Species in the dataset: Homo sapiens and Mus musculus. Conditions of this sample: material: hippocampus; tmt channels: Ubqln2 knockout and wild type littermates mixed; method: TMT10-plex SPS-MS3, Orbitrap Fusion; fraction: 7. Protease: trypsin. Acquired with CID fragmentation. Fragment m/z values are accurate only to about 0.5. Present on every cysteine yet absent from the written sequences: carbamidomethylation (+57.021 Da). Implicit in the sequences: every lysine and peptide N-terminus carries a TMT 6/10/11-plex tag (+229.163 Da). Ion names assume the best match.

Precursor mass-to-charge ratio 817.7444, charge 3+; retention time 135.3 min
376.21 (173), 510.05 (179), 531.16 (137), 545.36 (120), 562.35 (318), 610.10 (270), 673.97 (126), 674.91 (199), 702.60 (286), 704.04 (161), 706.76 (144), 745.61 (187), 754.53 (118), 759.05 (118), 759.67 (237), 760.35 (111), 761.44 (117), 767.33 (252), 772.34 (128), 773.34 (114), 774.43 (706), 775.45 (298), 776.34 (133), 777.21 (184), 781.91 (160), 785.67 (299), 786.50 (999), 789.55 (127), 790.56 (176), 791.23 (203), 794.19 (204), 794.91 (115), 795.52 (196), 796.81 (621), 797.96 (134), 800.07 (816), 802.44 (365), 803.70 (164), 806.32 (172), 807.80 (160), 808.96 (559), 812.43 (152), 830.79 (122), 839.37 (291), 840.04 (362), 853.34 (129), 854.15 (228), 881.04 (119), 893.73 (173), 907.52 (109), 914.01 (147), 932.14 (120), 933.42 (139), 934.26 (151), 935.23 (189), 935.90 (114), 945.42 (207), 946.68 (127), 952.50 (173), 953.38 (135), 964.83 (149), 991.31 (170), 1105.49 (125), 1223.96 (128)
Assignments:
774.43 y4
562.35 y2
775.45 y4 isotope
839.37 b12++
610.10 b8++
759.67 b11++
945.42 b14++
510.05 b6++
376.21 y1
545.36 b7++ or y2-NH3
First choice: IDYM[Oxidation]LHAEEGLCPDWK
Certainty: 95%
Not ruled out: n/a
Molecular formula: C104[13C]8H169N23[15N]2O32S2 | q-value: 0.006 | Measured neutral mass: 2450.211 Da